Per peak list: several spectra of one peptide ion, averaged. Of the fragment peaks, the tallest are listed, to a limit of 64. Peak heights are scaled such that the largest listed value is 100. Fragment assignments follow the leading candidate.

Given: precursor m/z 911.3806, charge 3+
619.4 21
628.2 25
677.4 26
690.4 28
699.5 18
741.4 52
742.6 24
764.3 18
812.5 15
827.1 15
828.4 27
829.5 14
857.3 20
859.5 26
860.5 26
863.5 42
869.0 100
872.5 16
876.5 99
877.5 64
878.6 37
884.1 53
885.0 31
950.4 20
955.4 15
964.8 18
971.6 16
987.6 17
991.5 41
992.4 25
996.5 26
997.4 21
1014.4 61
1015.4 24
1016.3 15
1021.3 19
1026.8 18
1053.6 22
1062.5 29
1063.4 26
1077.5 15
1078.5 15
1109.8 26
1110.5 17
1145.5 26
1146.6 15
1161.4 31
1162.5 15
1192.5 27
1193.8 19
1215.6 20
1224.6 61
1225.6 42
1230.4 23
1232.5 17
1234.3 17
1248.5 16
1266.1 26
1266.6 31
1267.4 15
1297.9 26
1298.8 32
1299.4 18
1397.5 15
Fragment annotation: 619.4 is y5, 690.4 is y6, 876.5 is y7, 991.5 is y8, 1062.5 is y9, 699.5 is y12 2+, 1109.8 is y20 2+, 1224.6 is y22 2+, 628.2 is b5, 741.4 is b6, 828.4 is b7, 1014.4 is b9, 1161.4 is b10, 1248.5 is b11, 996.5 is y18 2+ or b9-H2O, 742.6 is b6 isotope, 829.5 is b7 isotope, 877.5 is y7 isotope, 992.4 is y8 isotope, 1015.4 is b9 isotope, 1162.5 is b10 isotope
Likeliest peptide: HM(+15.99)DDIISGEFSSGM(+15.99)MADWANDDKK
Estimated confidence: 55%
Alternative assignments: HM(+15.99)DDIISGEFSSGMM(+15.99)ADWANDDKK (confidence 40%)
Localization is not certain.
Protein match: Ketol-acid reductoisomerase (NADP(+)) (ilvC, P05793); Taxon: Escherichia coli

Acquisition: Species: Escherichia coli. Note that fragmentation was by CID. Fragment m/z values are accurate only to about 0.5.